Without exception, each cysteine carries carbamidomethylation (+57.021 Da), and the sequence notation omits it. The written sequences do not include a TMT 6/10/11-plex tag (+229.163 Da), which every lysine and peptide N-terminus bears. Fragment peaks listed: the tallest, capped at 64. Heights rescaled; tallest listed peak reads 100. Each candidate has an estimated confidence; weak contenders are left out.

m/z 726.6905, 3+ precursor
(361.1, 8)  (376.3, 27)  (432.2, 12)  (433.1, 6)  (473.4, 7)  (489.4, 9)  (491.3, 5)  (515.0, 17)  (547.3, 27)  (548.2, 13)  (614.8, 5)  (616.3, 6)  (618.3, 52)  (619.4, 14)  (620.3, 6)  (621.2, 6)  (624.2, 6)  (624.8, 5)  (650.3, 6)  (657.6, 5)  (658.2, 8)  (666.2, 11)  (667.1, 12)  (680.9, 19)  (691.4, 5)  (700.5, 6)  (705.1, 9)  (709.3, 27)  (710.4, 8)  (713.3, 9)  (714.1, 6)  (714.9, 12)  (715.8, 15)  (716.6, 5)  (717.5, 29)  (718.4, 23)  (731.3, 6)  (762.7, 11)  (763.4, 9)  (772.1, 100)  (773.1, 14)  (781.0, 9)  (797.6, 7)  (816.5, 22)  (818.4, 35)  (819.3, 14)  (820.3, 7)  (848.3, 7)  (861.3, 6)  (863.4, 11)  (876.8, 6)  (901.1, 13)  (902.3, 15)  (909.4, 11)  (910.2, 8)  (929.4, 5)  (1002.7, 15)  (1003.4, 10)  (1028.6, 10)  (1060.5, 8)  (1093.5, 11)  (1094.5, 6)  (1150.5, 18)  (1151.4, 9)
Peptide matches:
  IEFDEDDGPITVADAWR (very high, 99%)
Modified residues: only the fixed ones
Molecular formula: C94[13C]4H145N22[15N]O33
Mass error: +0.8 ppm
Explained intensity: 54%
Bonds covered: 10 of 16
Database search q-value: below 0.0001
Protein match: E3 ubiquitin-protein ligase RNF19B (RNF19B, Q6ZMZ0)
Species: Homo sapiens
Observed mass: 2177.050 Da
Explained peaks: b12-H2O^2+ = 772.1, y5 = 618.3, y7 = 818.4, y6 = 717.5, y4 = 547.3, b13^2+ = 816.5, b10^2+ = 680.9, b8 = 1150.5, y9^2+ = 515.0, b16^2+ = 1002.7, y7 isotope = 819.3, y4 isotope = 548.2, y3 = 432.2, b15^2+ or y16-H2O^2+ = 909.4, b7 = 1093.5, b5 = 863.4, y9 = 1028.6, b12^2+ = 781.0, b8 isotope = 1151.4, y2 = 361.1, y12^2+ = 658.2, b7 isotope = 1094.5, b11^2+ = 731.3

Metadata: Sample: Homo sapiens. Proteins were proteolysed with trypsin. Precursors were fragmented using CID; instrument: Orbitrap Fusion. Fragment tolerance: 0.5 m/z.